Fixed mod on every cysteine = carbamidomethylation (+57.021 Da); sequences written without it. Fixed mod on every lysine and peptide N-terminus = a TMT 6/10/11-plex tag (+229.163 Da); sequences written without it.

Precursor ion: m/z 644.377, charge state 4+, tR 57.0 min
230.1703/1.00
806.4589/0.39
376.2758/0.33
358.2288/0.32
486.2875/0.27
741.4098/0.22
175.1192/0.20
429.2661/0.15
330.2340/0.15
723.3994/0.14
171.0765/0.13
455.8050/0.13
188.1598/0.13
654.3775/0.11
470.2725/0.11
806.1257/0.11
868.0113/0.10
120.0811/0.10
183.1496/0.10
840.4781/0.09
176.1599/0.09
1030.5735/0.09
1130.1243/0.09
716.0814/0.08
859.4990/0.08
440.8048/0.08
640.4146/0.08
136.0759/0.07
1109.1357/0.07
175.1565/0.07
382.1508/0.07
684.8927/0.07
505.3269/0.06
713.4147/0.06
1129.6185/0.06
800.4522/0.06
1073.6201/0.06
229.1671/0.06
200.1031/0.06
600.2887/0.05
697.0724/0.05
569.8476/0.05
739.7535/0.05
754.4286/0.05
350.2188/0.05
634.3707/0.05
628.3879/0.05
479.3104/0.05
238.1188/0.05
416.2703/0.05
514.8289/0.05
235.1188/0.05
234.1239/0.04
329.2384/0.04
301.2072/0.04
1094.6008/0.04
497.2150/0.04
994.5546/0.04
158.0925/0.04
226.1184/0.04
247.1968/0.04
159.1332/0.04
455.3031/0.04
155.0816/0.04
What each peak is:
imm(F)	120.0811
int. GP	155.0816
int. AGP	226.1184
whole tag	230.1703
a1	330.2340
b1	358.2288
y1	376.2758
b2	429.2661
y3 2+	440.8048
b3	486.2875
y4 2+	505.3269
y5 2+	569.8476
y6 2+	634.3707
b5	654.3775
y7 2+	684.8927
y14 3+	697.0724
a6	713.4147
y15 3+	716.0814
b6-H2O	723.3994
y16 3+	739.7535
b6	741.4098
y8-NH3 2+	754.4286
b7	840.4781
y10-NH3 2+	859.4990
y10 2+	868.0113
y15 2+	1073.6201
y16 2+	1109.1357
Assignment: QAGPASVPLRTEEEFKK
Match probability: 0.99
PTMs: only the fixed ones
Elemental formula: C107[13C]12H195N26[15N]3O33
Theoretical neutral mass: 2573.4786 Da
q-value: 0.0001
Observed mass: 2573.479 Da
Order not fixed by the main ion series: P4-A5, P8-R10, F15-K16

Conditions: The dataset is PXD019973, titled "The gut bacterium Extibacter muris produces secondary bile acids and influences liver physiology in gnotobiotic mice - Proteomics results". Sample: Mus musculus. Recorded for this sample: material: liver. The proteins underwent trypsin digestion. Source instrument: Q Exactive HF.